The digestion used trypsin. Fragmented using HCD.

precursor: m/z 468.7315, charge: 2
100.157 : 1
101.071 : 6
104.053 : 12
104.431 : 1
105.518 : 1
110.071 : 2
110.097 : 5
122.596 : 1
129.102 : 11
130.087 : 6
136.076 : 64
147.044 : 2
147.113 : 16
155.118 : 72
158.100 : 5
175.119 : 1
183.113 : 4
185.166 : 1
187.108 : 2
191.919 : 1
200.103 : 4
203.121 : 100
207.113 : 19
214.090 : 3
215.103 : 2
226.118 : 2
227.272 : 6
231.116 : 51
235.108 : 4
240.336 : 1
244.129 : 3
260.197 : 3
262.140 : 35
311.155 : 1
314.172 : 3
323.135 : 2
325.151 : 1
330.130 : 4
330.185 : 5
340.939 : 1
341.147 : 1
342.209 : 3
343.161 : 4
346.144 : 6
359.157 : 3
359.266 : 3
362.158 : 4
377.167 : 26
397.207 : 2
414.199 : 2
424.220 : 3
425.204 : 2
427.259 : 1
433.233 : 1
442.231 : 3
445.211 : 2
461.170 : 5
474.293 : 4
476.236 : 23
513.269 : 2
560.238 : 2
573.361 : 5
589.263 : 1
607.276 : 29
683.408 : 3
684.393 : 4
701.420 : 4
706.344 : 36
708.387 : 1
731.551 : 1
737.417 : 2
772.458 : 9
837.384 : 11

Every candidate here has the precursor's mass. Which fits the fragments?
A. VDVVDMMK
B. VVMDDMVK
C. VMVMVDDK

VMVMVDDK, listed as C.

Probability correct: 0.99
Peak assignments:
104.053: immonium M
129.102: y1-H2O
130.087: y1-NH3
147.113: y1
187.108: int VD-CO
203.121: a2
215.103: int VD
231.116: b2
244.129: y2-H2O
262.140: y2
330.130: int VDD
330.185: b3
346.144: int MVD
359.157: y3-H2O
362.158: int MVM
377.167: y3
445.211: int VMVD
461.170: int MVDD
476.236: y4
589.263: y5-H2O
607.276: y5
706.344: y6
837.384: y7
Another precursor seems to contribute: YAQVDVIK/2 at m/z 468.26, with b2 235.108, y2 260.197, y3 359.266, y4 474.293, y5 573.361, y6 701.420, y7 772.458